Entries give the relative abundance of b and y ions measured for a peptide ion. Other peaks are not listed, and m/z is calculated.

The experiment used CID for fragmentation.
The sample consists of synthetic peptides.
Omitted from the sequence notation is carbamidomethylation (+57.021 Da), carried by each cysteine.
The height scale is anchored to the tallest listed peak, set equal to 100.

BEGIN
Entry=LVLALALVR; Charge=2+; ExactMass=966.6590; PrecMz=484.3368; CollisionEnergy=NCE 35
[175.119,8] "y1"
[213.160,30] "b2"
[274.187,10] "y2"
[286.200,6] "y5(2+)"
[321.719,2] "y6(2+)"
[326.244,23] "b3"
[378.261,13] "y7(2+)"
[387.271,10] "y3"
[397.281,65] "b4"
[458.309,46] "y4"
[510.365,28] "b5"
[571.393,100] "y5"
[581.402,9] "b6"
[642.430,32] "y6"
[694.486,6] "b7"
[755.514,62] "y7"
[793.555,4] "b8"
[854.582,4] "y8"
END

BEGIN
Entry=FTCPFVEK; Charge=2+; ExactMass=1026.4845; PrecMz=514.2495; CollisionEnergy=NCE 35
[147.113,1] "y1"
[249.123,25] "b2"
[276.155,3] "y2"
[310.176,1] "y5(2+)"
[375.224,2] "y3"
[390.191,27] "y6(2+)"
[409.154,10] "b3"
[440.715,9] "y7(2+)"
[522.292,1] "y4"
[619.345,48] "y5"
[653.275,1] "b5"
[752.344,4] "b6"
[779.376,100] "y6"
[880.423,7] "y7"
[881.386,6] "b7"
END

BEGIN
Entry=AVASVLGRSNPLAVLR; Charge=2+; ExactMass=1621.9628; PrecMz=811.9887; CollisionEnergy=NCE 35
[242.150,2] "b3"
[288.203,8] "y2"
[329.182,8] "b4"
[387.271,12] "y3"
[421.248,1] "b9(2+)"
[428.250,6] "b5"
[435.264,2] "y8(2+)"
[458.309,17] "y4"
[478.270,14] "b10(2+)"
[513.314,10] "y9(2+)"
[526.796,13] "b11(2+)"
[541.334,15] "b6"
[571.393,4] "y5"
[583.338,14] "b12(2+)"
[598.356,9] "b7"
[598.367,9] "y11(2+)"
[618.857,25] "b13(2+)"
[647.901,10] "y12(2+)"
[668.391,70] "b14(2+)"
[668.445,70] "y6"
[691.417,19] "y13(2+)"
[724.933,4] "b15(2+)"
[726.936,9] "y14(2+)"
[754.457,37] "b8"
[776.470,7] "y15(2+)"
[782.488,35] "y7"
[841.489,10] "b9"
[869.520,100] "y8"
[955.532,84] "b10"
[1025.621,3] "y9"
[1052.585,5] "b11"
[1082.643,10] "y10"
[1165.669,25] "b12"
[1195.727,5] "y11"
[1236.706,54] "b13"
[1294.795,1] "y12"
[1335.774,35] "b14"
[1448.858,76] "b15"
END

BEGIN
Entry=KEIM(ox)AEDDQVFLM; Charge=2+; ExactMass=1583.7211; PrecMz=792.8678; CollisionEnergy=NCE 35
[258.145,3] "b2"
[263.142,9] "y2"
[371.229,5] "b3"
[410.211,6] "y3"
[417.189,2] "b7(2+)"
[509.279,3] "y4"
[518.264,6] "b4"
[588.266,9] "b10(2+)"
[589.301,12] "b5"
[637.338,11] "y5"
[661.800,37] "b11(2+)"
[718.342,100] "b12(2+)"
[718.344,100] "b6"
[752.365,8] "y6"
[833.371,6] "b7"
[867.392,8] "y7"
[948.398,6] "b8"
[996.434,7] "y8"
[1067.471,6] "y9"
[1076.456,5] "b9"
[1175.525,17] "b10"
[1214.507,6] "y10"
[1322.593,18] "b11"
[1327.591,4] "y11"
[1435.677,1] "b12"
[1456.633,2] "y12"
END

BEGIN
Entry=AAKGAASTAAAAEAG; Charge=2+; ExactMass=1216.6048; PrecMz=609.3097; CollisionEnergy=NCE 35
[271.176,2] "b3"
[276.119,4] "y3"
[279.156,1] "b7(2+)"
[328.198,2] "b4"
[347.156,6] "y4"
[365.198,1] "b9(2+)"
[399.235,7] "b5"
[400.717,4] "b10(2+)"
[418.193,8] "y5"
[436.235,9] "b11(2+)"
[470.272,14] "b6"
[471.754,18] "b12(2+)"
[489.230,6] "y6"
[536.275,100] "b13(2+)"
[538.273,1] "y13(2+)"
[557.304,14] "b7"
[560.267,5] "y7"
[571.794,83] "b14(2+)"
[573.791,1] "y14(2+)"
[658.352,7] "b8"
[661.315,3] "y8"
[729.389,14] "b9"
[748.347,5] "y9"
[800.426,23] "b10"
[819.384,3] "y10"
[871.463,32] "b11"
[890.421,1] "y11"
[942.500,27] "b12"
[947.443,3] "y12"
[1071.543,13] "b13"
[1075.538,1] "y13"
[1142.580,1] "b14"
END

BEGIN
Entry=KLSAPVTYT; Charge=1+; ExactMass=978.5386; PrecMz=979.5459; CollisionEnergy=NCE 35
[283.129,1] "y2"
[329.218,1] "b3"
[384.177,2] "y3"
[400.255,6] "b4"
[483.245,1] "y4"
[497.308,1] "b5"
[580.298,41] "y5"
[596.377,19] "b6"
[651.335,11] "y6"
[697.424,22] "b7"
[738.367,5] "y7"
[851.451,4] "y8"
[860.488,100] "b8"
END

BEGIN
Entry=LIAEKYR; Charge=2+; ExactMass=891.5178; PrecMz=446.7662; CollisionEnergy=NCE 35
[175.119,1] "y1"
[227.175,16] "b2"
[298.164,3] "y4(2+)"
[298.213,3] "b3"
[333.682,45] "y5(2+)"
[338.182,7] "y2"
[390.224,19] "y6(2+)"
[427.255,4] "b4"
[466.277,10] "y3"
[555.350,1] "b5"
[595.320,13] "y4"
[666.357,100] "y5"
[718.413,1] "b6"
[779.441,2] "y6"
END

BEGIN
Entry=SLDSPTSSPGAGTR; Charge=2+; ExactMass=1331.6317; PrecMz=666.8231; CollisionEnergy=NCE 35
[201.123,4] "b2"
[276.167,1] "y2"
[316.150,9] "b3"
[323.169,1] "y7(2+)"
[333.188,9] "y3"
[403.182,29] "b4"
[404.225,5] "y4"
[461.247,4] "y5"
[465.736,34] "y10(2+)"
[500.235,7] "b5"
[509.252,25] "y11(2+)"
[558.299,96] "y6"
[566.765,17] "y12(2+)"
[601.283,7] "b6"
[623.307,1] "y13(2+)"
[645.331,36] "y7"
[688.315,7] "b7"
[732.363,17] "y8"
[775.347,30] "b8"
[833.411,10] "y9"
[872.400,1] "b9"
[929.421,1] "b10"
[930.464,100] "y10"
[1000.458,9] "b11"
[1017.496,18] "y11"
[1057.480,1] "b12"
[1132.523,22] "y12"
[1158.527,3] "b13"
END

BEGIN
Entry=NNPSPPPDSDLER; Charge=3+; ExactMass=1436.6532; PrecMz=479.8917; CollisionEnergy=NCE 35
[175.119,10] "y1"
[209.126,3] "y3(2+)"
[229.093,20] "b2"
[266.640,3] "y4(2+)"
[304.162,31] "y2"
[310.156,26] "y5(2+)"
[326.146,1] "b3"
[367.669,2] "y6(2+)"
[416.196,11] "y7(2+)"
[417.246,29] "y3"
[464.722,100] "y8(2+)"
[510.231,36] "b5"
[513.249,8] "y9(2+)"
[532.273,20] "y4"
[605.291,32] "y11(2+)"
[607.283,7] "b6"
[619.305,32] "y5"
[734.332,16] "y6"
[819.363,3] "b8"
[831.384,37] "y7"
[906.395,1] "b9"
[928.437,3] "y8"
[1021.422,1] "b10"
END

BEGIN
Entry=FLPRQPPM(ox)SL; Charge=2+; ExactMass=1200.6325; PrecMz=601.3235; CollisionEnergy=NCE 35
[219.134,1] "y2"
[261.160,5] "b2"
[321.690,1] "b5(2+)"
[358.213,1] "b3"
[366.169,1] "y3"
[370.216,1] "b6(2+)"
[418.742,1] "b7(2+)"
[422.721,1] "y7(2+)"
[463.222,2] "y4"
[471.247,100] "y8(2+)"
[492.260,4] "b8(2+)"
[514.314,4] "b4"
[527.789,2] "y9(2+)"
[535.776,5] "b9(2+)"
[560.275,15] "y5"
[642.372,14] "b5"
[688.333,2] "y6"
[739.425,2] "b6"
[836.478,1] "b7"
[844.435,1] "y7"
[941.487,26] "y8"
[983.513,2] "b8"
[1054.571,1] "y9"
[1070.545,1] "b9"
END